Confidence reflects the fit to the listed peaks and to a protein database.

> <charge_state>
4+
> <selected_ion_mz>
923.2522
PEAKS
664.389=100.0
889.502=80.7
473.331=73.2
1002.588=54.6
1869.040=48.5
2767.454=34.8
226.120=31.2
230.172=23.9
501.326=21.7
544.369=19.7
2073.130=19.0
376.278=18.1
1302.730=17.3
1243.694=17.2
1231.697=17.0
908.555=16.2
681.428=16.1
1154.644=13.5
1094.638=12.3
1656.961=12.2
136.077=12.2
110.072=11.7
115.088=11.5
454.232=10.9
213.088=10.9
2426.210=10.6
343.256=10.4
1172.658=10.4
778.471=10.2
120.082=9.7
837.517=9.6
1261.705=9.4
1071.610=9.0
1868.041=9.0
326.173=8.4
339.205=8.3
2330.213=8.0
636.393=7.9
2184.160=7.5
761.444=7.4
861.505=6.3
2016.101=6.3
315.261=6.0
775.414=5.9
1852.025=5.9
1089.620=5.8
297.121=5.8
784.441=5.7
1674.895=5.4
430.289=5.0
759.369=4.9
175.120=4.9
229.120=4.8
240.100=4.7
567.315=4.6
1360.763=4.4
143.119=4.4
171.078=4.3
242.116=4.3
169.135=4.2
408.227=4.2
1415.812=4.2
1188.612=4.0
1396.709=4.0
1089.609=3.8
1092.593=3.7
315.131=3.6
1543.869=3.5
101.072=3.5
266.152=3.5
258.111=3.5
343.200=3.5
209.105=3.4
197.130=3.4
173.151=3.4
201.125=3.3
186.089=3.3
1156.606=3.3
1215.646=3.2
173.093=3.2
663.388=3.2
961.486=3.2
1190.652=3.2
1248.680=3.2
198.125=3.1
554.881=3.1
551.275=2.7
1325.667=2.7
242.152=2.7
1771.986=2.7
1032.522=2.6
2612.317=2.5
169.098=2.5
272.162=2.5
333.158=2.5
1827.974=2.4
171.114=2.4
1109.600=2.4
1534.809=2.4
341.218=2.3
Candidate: [+229.1629]-ISAYPQLSTAVEQGFPDLQIAHWAGVHAPK[+229.1629] - 99%
Calculated monoisotopic mass: 3688.9771 Da; Precursor error: +0.7 ppm; Share of listed intensity explained: 82%; Backbone bonds with an ion: 26 of 29; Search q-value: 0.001; Observed mass: 3688.980 Da
Fragment annotation: imm Q 101.072; imm H 110.072; imm F 120.082; imm Y 136.077; int(AV-CO) 143.119; int(AP) 169.098; int(AV) 171.114; int(TA) 173.093; int(QG) 186.089; int(PQ-CO) 198.125; int(LS) 201.125; int(AH) 209.105; int(PD) 213.088; int(PQ) 226.120; int(VE) 229.120; whole tag 230.172; int(EQ-H2O) 240.100; int(QL) 242.152; int(EQ) 258.111; int(TAV) 272.162; int(EQG-H2O) 297.121; int(EQG) 315.131; a1 315.261; int(PDL) 326.173; int(QGF) 333.158; int(PQL) 339.205; y4^2+ 341.218; b1 343.256; y1 376.278; b2 430.289; int(PDLQ) 454.232; y2 473.331; b3 501.326; y3 544.369; int(PDLQI) 567.315; a4 636.393; b4 664.389; y4 681.428; b5 761.444; y6 837.517; a6 861.505; b6 889.502; y7 908.555; b7 1002.588; b8-H2O 1071.610; b8 1089.609; y18-NH3^2+ 1092.593; y8 1094.638; y19-H2O^2+ 1156.606; b9-H2O 1172.658; y9 1231.697; b10-H2O 1243.694; b10 1261.705; y10 1302.730; b11 1360.763; y11 1415.812; y12 1543.869; y13 1656.961; b14 1674.895; y14 1771.986; y15-NH3 1852.025; y15 1869.040; y16 2016.101; y17 2073.130; y18-NH3 2184.160; y19 2330.213

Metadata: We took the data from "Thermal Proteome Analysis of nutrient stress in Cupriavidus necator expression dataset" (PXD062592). The analysed material came from Cupriavidus necator H16. Sample conditions: strain: H16; material: cells. Enzymatic digestion was performed using trypsin. The spectra were recorded on Q Exactive. Fragment peaks have been charge-reduced to 1+ wherever their charge could be determined.